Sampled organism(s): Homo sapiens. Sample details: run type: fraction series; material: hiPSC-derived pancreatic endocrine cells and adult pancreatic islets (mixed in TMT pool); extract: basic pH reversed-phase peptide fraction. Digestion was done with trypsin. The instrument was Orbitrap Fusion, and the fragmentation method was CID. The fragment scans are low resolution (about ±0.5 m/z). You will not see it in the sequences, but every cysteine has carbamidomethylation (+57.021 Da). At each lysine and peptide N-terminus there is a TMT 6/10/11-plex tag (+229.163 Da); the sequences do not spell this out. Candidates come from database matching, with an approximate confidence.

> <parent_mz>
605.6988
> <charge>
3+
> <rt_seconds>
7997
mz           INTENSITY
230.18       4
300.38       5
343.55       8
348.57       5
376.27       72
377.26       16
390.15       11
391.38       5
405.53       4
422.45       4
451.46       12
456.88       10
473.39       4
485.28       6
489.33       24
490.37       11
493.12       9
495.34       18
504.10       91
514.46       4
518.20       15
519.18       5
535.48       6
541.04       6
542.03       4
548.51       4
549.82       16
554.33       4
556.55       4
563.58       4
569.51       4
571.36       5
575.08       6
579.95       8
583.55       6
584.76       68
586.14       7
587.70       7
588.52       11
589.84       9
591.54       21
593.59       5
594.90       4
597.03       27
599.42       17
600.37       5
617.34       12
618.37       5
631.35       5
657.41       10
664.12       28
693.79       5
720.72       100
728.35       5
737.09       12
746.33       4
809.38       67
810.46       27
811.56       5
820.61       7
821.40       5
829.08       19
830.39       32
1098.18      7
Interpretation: QQLPLPYEQLK (prob. 0.99)
Molecular formula: C79[13C]8H141N17[15N]2O22 | Cleavages seen: 5 of 10 | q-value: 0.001 | Species: Homo sapiens | Precursor neutral mass: 1814.075 Da
Peak annotations: 376.27 = y_1, 377.26 = y_1 M+1, 489.33 = y_2, 504.10 = y_6^2, 535.48 = b_7^2, 571.36 = a_3, 599.42 = b_3 or y_3-18, 617.34 = y_3, 618.37 = y_3 M+1, 664.12 = b_9^2, 720.72 = b_10^2, 728.35 = y_4-18, 746.33 = y_4, 809.38 = b_5, 810.46 = b_5 M+1